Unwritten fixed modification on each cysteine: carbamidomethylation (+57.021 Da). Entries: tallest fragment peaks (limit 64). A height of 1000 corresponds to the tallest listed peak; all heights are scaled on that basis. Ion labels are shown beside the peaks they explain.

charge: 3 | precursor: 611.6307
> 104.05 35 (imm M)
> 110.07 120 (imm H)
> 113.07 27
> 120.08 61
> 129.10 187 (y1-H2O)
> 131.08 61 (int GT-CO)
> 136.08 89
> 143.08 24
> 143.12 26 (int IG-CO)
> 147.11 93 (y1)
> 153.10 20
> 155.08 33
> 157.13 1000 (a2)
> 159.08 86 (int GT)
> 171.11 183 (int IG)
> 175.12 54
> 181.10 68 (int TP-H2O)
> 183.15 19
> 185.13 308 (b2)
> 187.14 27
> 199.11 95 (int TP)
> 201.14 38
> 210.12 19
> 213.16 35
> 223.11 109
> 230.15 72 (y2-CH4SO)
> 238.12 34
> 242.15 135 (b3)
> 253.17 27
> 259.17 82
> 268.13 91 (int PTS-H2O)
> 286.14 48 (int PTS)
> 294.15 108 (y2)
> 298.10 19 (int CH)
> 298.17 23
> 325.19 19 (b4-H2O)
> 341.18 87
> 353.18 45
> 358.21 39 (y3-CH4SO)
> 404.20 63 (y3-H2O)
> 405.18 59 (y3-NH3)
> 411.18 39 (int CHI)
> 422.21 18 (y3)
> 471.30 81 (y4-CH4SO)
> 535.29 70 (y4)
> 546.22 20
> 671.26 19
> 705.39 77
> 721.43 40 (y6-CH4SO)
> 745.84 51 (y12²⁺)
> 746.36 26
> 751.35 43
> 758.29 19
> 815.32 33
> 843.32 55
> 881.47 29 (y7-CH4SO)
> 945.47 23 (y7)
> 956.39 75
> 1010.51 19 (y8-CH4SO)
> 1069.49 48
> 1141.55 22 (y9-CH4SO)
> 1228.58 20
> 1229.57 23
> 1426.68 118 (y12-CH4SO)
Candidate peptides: {"AIGTPTSMECHIIQM[+15.9949]K": 0.99}
PTMs: oxidation on M15
Elemental formula: C76H129N21O25S3
Theoretical neutral mass: 1831.8631 Da
Error: +3.9 ppm
Share of listed intensity explained: 72%
Order not fixed by the main ion series: A1-I2, P5-E9, C10-I12

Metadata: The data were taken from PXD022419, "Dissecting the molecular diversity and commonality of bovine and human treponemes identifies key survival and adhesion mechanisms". Sample details: organism: Treponema sp. T19; material: cell pellet. Digestion protease: trypsin. These spectra were measured on Q Exactive.